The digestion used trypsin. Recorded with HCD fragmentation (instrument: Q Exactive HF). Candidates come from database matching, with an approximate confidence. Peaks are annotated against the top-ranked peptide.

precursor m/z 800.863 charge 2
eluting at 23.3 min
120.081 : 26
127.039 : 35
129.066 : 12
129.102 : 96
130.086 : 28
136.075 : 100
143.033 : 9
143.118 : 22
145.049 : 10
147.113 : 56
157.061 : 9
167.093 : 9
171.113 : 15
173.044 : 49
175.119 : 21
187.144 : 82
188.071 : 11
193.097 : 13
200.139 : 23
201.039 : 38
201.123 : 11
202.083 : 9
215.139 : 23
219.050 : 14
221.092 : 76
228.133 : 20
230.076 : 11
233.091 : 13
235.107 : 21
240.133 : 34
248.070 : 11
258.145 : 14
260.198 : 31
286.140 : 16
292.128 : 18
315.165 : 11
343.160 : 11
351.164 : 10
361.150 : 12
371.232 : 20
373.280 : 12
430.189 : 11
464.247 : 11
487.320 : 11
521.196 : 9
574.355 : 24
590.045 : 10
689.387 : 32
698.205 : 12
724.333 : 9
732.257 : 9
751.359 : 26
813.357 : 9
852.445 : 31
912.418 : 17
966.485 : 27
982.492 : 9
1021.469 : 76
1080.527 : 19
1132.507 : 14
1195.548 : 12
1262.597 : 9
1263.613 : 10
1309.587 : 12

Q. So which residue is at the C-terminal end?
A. Lysine, K.

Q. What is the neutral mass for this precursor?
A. That works out to 1599.711 Da: (m/z − 1.00728) × 2.

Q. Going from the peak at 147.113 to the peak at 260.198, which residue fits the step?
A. Gap of 113.085 observed, consistent with residue mass 113.084 for leucine or isoleucine (L/I).

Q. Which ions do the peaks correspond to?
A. 147.113: y1 +K, 260.198: y2 +L, 373.280: y3 +L, 487.320: y4 +N, 574.355: y5 +S, 689.387: y6 +D, 852.445: y7 +Y, 966.485: y8 +N, 1080.527: y9 +N, 1195.548: y10 +D, 1309.587: y11 +N, 221.092: b2 +YG, 292.128: b3 +A, 521.196: b5 +ND, 129.102: y1-H2O, 130.086: y1-NH3, 732.257: b7-NH3, 193.097: a2, 315.165: internal SNL, 430.189: internal DSNL, 136.075: Imm-Y

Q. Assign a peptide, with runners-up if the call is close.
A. YGANDNNYDSNLLK
P(correct): 99%

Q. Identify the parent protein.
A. CX3CL1-binding protein 1 (CBP1, Q8I2D9), residues 70 to 83.

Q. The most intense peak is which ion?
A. At m/z 136.075 the ion is Imm-Y, which denotes the immonium ion of tyrosine.